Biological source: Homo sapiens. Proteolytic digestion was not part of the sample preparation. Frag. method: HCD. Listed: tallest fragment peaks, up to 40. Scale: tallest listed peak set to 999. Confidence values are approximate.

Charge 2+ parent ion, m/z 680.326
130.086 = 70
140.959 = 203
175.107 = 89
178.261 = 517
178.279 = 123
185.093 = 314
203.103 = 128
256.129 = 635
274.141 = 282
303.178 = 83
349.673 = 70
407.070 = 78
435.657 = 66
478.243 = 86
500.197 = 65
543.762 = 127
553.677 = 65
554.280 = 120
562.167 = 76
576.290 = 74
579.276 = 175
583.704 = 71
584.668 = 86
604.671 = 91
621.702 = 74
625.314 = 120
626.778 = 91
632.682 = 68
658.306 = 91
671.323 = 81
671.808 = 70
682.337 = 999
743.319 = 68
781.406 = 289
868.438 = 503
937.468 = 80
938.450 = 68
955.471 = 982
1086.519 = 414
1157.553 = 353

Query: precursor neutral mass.
In daltons, 1358.637, from (m/z − 1.00728) × 2.

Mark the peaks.
303.178 [y(2)], 554.280 [y(4)], 625.314 [y(5)], 682.337 [y(6)], 781.406 [y(7)], 868.438 [y(8)], 955.471 [y(9)], 478.243 [y(9)++], 1086.519 [y(10)], 543.762 [y(10)++], 1157.553 [y(11)], 579.276 [y(11)++], 203.103 [b(2)], 274.141 [b(3)], 937.468 [y(9)-H2O], 938.450 [y(9)-NH3], 185.093 [b(2)-H2O], 256.129 [b(3)-H2O], 175.107 [a(2)], 671.323 [prec-H2O++], 671.808 [prec-NH3++]

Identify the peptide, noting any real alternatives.
TTAMSSVGANHQR
Conf.: very strong
Other possibilities: none

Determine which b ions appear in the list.
b2 and b3.

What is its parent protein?
Host cell factor 1 (HCFC1, P51610), residues 1121 to 1133.

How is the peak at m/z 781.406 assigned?
The m/z 781.406 peak is y(7), meaning the last 7 residues (VGANHQR), charge 1+.

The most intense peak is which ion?
At m/z 682.337: y(6), corresponding to the last 6 residues (GANHQR), charge 1+.